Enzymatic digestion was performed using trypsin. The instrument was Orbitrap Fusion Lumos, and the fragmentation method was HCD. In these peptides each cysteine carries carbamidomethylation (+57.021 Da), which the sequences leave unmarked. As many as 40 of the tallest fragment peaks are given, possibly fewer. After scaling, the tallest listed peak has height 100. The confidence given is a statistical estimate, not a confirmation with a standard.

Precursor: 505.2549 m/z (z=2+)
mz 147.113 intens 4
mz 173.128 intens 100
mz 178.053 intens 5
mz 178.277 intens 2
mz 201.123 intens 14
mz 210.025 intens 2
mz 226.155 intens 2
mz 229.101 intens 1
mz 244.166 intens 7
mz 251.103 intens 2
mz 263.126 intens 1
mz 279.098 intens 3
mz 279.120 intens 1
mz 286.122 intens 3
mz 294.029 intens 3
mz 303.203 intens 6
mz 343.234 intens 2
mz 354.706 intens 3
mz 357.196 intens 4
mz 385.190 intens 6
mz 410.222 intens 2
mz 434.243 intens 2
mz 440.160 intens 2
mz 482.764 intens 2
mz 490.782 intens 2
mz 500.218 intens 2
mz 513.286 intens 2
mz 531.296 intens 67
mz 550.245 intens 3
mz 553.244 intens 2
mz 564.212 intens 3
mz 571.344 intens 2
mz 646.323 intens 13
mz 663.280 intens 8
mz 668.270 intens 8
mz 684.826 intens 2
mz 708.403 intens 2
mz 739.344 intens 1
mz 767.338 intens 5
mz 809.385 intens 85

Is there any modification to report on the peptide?
No, nothing to report.

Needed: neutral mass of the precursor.
1008.495 Da = 2 × (m/z − 1.00728).

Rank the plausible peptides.
SIYDPMGVK
Posterior probability: 99%

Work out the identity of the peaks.
147.113 (y1), 303.203 (y3), 434.243 (y4), 531.296 (y5), 646.323 (y6), 809.385 (y7), 201.123 (b2), 173.128 (a2), 229.101 (internal PM), 251.103 (internal YD-CO), 279.098 (internal YD), 286.122 (internal PMG), 385.190 (internal PMGV)